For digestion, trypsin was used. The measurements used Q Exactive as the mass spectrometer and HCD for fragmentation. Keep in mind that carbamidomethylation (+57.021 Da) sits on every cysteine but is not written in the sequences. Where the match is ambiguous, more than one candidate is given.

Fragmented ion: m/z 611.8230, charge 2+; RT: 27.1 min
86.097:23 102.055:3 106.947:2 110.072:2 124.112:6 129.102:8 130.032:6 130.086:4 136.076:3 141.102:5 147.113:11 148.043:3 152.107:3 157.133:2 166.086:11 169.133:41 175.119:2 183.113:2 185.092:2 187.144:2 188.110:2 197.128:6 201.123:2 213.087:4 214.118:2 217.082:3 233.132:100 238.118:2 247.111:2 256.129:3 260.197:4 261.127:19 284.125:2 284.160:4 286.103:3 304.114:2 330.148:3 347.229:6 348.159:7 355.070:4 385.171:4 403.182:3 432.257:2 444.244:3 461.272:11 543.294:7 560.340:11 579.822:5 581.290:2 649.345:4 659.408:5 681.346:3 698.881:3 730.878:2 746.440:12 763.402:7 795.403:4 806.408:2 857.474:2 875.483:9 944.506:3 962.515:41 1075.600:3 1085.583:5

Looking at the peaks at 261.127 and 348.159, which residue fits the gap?
The separation is 87.032, consistent with serine (S) at residue mass 87.032.

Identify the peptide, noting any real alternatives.
M(+15.99)ISESVVNSLK - secure

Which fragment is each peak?
233.132 = a_2; 962.515 = y_9; 86.097 = immonium L/I; 261.127 = b_2; 746.440 = y_7; 560.340 = y_5; 147.113 = y_1; 461.272 = y_4; 875.483 = y_8; 129.102 = y_1-H2O; 348.159 = b_3; 347.229 = y_3; 197.128 = b_2-CH4SO; 579.822 = prec-CH4SO^2; 659.408 = y_6; 130.086 = y_1-NH3; 284.160 = b_3-CH4SO; 260.197 = y_2; 944.506 = y_9-H2O; 444.244 = y_4-NH3; 1075.600 = y_10; 403.182 = SESV internal; 217.082 = SE internal; 286.103 = SES-H2O internal; 330.148 = b_3-H2O; 102.055 = immonium E; 183.113 = IS-H2O internal; 304.114 = SES internal; 201.123 = IS internal; 857.474 = y_8-H2O; 214.118 = VN internal

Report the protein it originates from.
Aminotransferase (Cthe_0580, A3DCY7, Acetivibrio thermocellus), residues 1 to 11.

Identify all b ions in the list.
b2 and b3.

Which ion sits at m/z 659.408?
It is y_6 at m/z 659.408: the last 6 residues (VVNSLK), charge 1+.